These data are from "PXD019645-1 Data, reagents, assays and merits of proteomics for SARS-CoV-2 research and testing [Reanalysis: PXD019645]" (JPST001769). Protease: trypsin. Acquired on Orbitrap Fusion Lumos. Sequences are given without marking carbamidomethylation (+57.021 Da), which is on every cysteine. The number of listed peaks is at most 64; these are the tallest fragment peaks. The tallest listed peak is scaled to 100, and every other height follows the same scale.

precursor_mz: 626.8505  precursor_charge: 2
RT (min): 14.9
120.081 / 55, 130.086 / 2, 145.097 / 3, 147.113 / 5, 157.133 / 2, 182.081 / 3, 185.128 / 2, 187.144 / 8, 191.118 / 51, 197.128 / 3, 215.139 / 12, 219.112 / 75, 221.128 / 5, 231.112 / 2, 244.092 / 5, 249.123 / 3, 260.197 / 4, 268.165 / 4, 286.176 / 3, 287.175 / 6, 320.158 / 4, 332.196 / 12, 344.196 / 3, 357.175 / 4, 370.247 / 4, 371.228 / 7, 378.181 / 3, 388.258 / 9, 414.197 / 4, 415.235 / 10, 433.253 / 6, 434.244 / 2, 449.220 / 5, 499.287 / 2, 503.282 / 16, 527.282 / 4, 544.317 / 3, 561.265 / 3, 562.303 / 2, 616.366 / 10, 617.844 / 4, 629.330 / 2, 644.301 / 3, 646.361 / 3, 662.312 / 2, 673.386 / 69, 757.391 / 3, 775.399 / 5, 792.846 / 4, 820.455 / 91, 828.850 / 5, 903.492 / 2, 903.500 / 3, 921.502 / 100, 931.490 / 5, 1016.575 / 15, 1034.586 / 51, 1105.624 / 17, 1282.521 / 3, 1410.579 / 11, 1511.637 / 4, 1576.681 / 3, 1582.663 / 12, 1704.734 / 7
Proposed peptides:
1. FALTFGLDQLK | 80%
2. FALTFGLDQIK | 20%
Neutral mass: 1251.686 Da
Ion assignments (top candidate):
120.081 imm(F)
130.086 y1-NH3+
147.113 y1+
157.133 int. AL-CO
185.128 int. AL
187.144 int. LT-CO
191.118 a2+
197.128 int. LT-H2O
215.139 int. LT
219.112 b2+
221.128 int. TF-CO
231.112 int. TF-H2O
244.092 int. DQ
249.123 int. TF
260.197 y2+
268.165 int. ALT-H2O
286.176 int. ALT
332.196 b3+
357.175 int. LDQ
370.247 y3-H2O+
371.228 y3-NH3+
388.258 y3+
414.197 int. GLDQ
415.235 b4-H2O+
503.282 y4+
562.303 b5-H2O+
616.366 y5+
617.844 parent-H2O++
673.386 y6+
820.455 y7+
903.492 y8-H2O+
921.502 y8+
1016.575 y9-H2O+
1034.586 y9+
1105.624 y10+